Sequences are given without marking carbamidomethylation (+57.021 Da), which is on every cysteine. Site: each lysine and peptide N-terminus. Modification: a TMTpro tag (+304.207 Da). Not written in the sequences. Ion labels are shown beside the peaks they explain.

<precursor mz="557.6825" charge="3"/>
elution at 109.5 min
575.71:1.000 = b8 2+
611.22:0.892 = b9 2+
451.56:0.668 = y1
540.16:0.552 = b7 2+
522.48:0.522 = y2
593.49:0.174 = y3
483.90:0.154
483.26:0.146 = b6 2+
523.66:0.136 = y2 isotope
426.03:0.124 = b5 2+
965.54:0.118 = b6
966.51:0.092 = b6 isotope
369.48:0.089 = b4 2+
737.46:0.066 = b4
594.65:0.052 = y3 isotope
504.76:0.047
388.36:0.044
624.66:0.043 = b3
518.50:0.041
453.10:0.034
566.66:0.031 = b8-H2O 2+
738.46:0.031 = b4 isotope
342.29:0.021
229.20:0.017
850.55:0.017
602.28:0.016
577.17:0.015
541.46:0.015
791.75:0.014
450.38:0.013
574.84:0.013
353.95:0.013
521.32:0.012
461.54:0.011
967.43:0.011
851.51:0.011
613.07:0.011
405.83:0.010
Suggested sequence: GVYILDLAAK
Conf.: very high
Also possible: none
Elemental formula: C66[13C]14H133N13[15N]4O20 | Monoisotopic mass: 1670.0264 Da | Precursor mass error: -0.4 ppm | Protein match: ATP-citrate synthase (Acly, Q91V92) | Protein's organism: Mus musculus | Peptide ends: one end was not made by the enzyme | Stretches of unproven order: G1-Y3

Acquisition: The sample was obtained from Mus musculus. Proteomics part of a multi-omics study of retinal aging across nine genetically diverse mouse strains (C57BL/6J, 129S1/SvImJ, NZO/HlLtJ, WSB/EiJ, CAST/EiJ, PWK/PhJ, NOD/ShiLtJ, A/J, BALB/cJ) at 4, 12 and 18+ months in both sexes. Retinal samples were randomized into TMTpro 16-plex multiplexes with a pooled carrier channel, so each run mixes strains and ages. The sample: material: retina; mixed conditions: nine mouse strains at 4, 12 and 18 months, both sexes, plus pooled carrier channel. Protease: trypsin. Acquisition: CID on Orbitrap Eclipse. Expect fragment mass errors of up to 0.5 m/z.